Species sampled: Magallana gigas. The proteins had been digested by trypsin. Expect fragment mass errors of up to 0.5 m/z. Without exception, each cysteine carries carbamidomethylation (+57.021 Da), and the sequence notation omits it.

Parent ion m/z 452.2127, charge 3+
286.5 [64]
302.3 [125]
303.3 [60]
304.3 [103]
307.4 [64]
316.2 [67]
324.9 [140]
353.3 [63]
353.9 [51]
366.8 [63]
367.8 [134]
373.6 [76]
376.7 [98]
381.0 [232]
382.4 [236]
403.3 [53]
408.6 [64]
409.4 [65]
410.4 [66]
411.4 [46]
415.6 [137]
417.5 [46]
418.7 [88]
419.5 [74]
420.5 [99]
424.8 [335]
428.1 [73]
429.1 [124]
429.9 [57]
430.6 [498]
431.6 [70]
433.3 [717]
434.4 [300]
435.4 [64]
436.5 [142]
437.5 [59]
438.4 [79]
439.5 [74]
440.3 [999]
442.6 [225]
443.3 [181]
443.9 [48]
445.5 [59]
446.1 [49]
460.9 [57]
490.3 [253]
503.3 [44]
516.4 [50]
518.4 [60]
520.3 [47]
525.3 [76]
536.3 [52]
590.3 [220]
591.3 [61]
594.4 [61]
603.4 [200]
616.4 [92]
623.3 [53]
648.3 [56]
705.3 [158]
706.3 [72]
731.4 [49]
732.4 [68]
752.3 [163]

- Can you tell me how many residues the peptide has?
  12 residues in total.

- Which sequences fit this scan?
  HPAETSELDNNK 0.99

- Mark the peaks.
  m/z 490.3: y4+
m/z 603.4: y5+ +L
m/z 302.3: y5++
m/z 732.4: y6+ +E
m/z 536.3: b5+
m/z 623.3: b6+ +S
m/z 752.3: b7+ +E
m/z 376.7: b7++
m/z 433.3: b8++ +L
m/z 367.8: b7-H2O++

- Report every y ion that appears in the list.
  y4, y5 and y6.

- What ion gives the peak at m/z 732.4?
  At m/z 732.4 the ion is y6+, which denotes the last 6 residues (ELDNNK), charge 1+.

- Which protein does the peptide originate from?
  protein-tyrosine-phosphatase (A0A8W8J6W9), residues 1391 to 1402 (not unique: other genes encoding it, 2).

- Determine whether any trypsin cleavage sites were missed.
  Zero missed sites.